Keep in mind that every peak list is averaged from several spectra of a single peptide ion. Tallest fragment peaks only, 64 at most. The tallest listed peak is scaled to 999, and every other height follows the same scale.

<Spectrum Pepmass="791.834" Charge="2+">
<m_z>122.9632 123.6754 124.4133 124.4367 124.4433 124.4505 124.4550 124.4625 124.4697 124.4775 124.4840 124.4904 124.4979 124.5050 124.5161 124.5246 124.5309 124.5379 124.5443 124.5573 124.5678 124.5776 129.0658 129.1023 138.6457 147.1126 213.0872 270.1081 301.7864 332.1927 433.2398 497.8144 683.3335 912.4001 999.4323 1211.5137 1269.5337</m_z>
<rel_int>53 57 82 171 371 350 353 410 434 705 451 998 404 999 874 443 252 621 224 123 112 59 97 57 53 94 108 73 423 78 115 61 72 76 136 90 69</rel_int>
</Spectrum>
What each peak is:
147.11 y1
332.19 y3
433.24 y4
683.33 y6
912.40 y8
999.43 y9
1211.51 y11
129.07 b2
129.10 y1-H2O
Assignment: GAEGGPDSDNSYTGQK (very likely, 90%)
Elemental formula: C63H95N19O29 | Bonds covered: 8 of 15 | Stretches of unproven order: G1-A2, E3-G5, P6-D7, D9-N10, S11-Y12, G14-Q15

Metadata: Species sampled: Escherichia coli. Fragmentation: HCD.